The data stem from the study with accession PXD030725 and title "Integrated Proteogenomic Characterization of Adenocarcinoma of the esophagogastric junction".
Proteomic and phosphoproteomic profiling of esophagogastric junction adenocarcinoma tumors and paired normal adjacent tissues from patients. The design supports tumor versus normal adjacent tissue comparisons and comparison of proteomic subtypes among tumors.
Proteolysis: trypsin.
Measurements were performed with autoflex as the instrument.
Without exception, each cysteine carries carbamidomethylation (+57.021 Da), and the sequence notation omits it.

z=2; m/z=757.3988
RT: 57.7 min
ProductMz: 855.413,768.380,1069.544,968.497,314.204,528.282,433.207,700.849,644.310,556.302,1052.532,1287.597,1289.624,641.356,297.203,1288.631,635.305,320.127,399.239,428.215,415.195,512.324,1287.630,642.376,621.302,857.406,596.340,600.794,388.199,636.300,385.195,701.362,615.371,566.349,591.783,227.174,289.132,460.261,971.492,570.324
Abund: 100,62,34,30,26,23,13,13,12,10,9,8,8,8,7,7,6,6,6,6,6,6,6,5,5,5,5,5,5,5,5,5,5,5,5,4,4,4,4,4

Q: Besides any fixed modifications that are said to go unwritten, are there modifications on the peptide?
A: None.

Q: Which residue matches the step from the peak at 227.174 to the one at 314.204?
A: Gap of 87.030 observed, consistent with residue mass 87.032 for serine (S).

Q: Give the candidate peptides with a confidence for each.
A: LLSMTLSPDLHMR 99%

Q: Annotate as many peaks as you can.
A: 227.174 is b2; 289.132 is y2-17; 314.204 is b3; 320.127 is internal SMT; 428.215 is y7(2+); 528.282 is b5-18; 556.302 is y4; 591.783 is y10-18(2+); 600.794 is y10(2+); 635.305 is y11-18(2+); 644.310 is y11(2+); 700.849 is y12(2+); 768.380 is y6; 855.413 is y7; 968.497 is y8; 1069.544 is y9